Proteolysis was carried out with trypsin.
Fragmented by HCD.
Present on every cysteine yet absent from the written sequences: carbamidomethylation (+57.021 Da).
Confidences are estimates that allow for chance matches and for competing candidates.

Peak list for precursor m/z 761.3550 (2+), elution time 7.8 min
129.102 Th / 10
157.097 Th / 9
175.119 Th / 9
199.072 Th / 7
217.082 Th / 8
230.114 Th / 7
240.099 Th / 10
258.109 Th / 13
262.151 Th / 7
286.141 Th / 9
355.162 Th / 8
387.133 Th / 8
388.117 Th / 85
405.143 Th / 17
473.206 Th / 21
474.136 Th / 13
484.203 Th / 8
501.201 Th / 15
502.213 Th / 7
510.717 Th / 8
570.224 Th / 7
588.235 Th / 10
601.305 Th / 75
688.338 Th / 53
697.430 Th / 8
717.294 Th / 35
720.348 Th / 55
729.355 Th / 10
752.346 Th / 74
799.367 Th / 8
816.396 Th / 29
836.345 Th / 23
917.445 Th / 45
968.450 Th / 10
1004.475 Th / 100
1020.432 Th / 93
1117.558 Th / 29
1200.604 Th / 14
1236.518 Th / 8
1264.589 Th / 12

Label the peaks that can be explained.
175.119	y1
262.151	y2
601.305	y6
688.338	y7
816.396	y8
917.445	y9
1004.475	y10
1117.558	y11
1264.589	y12
258.109	b2
405.143	b3
799.367	y8-NH3
1200.604	y12-CH4SO
240.099	b2-H2O
387.133	b3-H2O
388.117	b3-NH3
501.201	b4-NH3
588.235	b5-NH3
230.114	a2
729.355	prec-CH4SO++
752.346	prec-H2O++

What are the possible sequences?
1. QEM(+15.99)ISTQSPGGQSR: 99%

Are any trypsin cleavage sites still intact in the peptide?
Zero missed sites.